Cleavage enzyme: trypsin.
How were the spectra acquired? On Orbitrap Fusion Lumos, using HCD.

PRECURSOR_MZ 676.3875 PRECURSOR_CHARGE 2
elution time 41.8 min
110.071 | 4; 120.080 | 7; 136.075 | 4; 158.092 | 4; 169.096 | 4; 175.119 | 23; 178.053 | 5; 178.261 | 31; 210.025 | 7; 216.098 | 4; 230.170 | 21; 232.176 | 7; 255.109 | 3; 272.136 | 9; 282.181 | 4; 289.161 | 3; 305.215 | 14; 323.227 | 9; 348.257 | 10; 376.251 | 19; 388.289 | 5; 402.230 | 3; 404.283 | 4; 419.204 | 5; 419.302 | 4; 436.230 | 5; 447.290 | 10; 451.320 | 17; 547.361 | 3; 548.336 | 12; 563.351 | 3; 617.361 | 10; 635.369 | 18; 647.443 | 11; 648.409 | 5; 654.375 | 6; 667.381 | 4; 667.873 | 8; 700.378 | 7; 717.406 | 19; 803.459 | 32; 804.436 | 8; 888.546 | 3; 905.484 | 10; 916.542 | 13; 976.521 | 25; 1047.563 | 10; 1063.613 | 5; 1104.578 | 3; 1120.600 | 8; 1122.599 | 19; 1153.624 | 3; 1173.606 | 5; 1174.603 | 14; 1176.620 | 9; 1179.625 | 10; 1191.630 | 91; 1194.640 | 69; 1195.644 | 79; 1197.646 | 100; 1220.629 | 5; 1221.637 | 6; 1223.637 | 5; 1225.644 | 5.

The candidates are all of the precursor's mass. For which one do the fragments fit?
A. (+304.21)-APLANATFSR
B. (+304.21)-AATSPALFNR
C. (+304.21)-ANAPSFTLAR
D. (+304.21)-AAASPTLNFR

(+304.21)-AATSPALFNR, option B. How many b and y ions does each candidate match? 3 for A, 14 for B, 3 for C and 8 for D.

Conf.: 99%
Interpreted peaks: b(6) = 803.46, y(9) = 976.52, y(1) = 175.12, b(1) = 376.25, y(6) = 717.41, b(4) = 635.37, cleaved tag = 305.22, b(7) = 916.54, b(3) = 548.34, b(2) = 447.29, b(4)-H2O = 617.36, y(8) = 905.48, a(1) = 348.26, y(2)-NH3 = 272.14, y(7) = 804.44, parent-NH3²⁺ = 667.87, y(6)-NH3 = 700.38, F immonium = 120.08, b(8) = 1063.61, y(3)-NH3 = 419.20, y(3) = 436.23, y(1)-NH3 = 158.09, parent-H2O²⁺ = 667.38, internal-PAL = 282.18, a(7) = 888.55, y(2) = 289.16